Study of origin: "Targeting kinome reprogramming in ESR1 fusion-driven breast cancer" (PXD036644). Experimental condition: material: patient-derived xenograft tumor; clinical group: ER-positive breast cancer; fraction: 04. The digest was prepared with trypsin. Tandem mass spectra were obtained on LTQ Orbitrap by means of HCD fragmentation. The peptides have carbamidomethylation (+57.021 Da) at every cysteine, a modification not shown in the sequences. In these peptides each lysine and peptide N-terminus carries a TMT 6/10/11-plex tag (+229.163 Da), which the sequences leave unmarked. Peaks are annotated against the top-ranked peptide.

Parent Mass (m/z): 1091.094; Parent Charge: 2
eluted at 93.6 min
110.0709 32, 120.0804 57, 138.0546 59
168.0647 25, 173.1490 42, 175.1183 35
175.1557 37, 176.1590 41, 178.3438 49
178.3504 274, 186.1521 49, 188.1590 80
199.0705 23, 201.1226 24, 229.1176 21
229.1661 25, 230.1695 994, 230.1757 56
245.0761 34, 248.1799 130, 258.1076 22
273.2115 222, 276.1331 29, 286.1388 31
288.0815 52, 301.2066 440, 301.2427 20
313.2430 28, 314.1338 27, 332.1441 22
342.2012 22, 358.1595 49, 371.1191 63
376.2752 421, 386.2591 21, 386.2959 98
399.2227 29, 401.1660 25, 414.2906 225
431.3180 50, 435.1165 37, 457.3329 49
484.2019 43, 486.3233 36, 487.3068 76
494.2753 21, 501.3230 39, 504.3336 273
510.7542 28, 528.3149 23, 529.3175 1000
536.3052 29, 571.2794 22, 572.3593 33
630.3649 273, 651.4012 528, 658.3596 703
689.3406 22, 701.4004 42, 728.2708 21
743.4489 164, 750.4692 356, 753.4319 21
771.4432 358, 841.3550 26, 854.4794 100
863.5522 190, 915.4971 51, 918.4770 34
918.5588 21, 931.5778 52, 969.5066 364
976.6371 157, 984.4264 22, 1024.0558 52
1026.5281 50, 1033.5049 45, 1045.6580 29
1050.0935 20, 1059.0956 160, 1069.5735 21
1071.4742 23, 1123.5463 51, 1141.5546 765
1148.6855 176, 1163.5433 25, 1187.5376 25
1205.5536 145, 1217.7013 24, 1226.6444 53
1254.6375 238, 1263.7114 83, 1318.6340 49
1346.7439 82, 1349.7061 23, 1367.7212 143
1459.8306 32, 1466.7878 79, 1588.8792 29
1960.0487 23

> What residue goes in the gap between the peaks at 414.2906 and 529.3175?
Delta = 115.0269; match: aspartate (D) (residue mass 115.0269).

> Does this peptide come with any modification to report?
Yes, record oxidation on M6.

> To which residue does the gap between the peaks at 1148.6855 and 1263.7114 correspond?
For a gap of 115.0259, the match is aspartate (D), with residue mass 115.0269.

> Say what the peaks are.
376.2752 = y1; 504.3336 = y2; 651.4012 = y3; 750.4692 = y4; 863.5522 = y5; 976.6371 = y6; 1148.6855 = y8; 1263.7114 = y9; 301.2066 = b1; 414.2906 = b2; 529.3175 = b3; 658.3596 = b4; 771.4432 = b5; 918.4770 = b6; 1033.5049 = b7; 1205.5536 = b9; 1318.6340 = b10; 486.3233 = y2-H2O; 487.3068 = y2-NH3; 1346.7439 = y10-CH4SO; 1459.8306 = y11-CH4SO; 1588.8792 = y12-CH4SO; 753.4319 = b5-H2O; 854.4794 = b6-CH4SO; 969.5066 = b7-CH4SO; 1026.5281 = b8-CH4SO; 1141.5546 = b9-CH4SO; 1187.5376 = b9-H2O; 1254.6375 = b10-CH4SO; 1367.7212 = b11-CH4SO; 1466.7878 = b12-CH4SO; 273.2115 = a1; 386.2959 = a2; 501.3230 = a3; 630.3649 = a4; 743.4489 = a5; 1059.0956 = prec-CH4SO^2+; 201.1226 = internal LD-CO; 229.1176 = internal LD; 245.0761 = internal DE; 276.1331 = internal FQ; 286.1388 = internal GDI; 288.0815 = internal DGD; 342.2012 = internal DII; 358.1595 = internal LDE; 399.2227 = internal GDII; 401.1660 = internal DGDI; 435.1165 = internal M(+15.99)DGD; 120.0804 = imm. F; 230.1695 = intact tag

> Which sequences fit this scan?
ALDELM(+15.99)DGDIIVFQK
Confidence: 0.99
Not ruled out: n/a

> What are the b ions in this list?
b1, b2, b3, b4, b5, b6, b7, b9 and b10.

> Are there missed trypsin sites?
There are none.

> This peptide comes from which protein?
Ubiquitin carboxyl-terminal hydrolase 7 (USP7, Q93009, Homo sapiens), residues 756 to 770 (other genes whose proteins hold it: 1).

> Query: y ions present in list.
y1, y2, y3, y4, y5, y6, y8 and y9.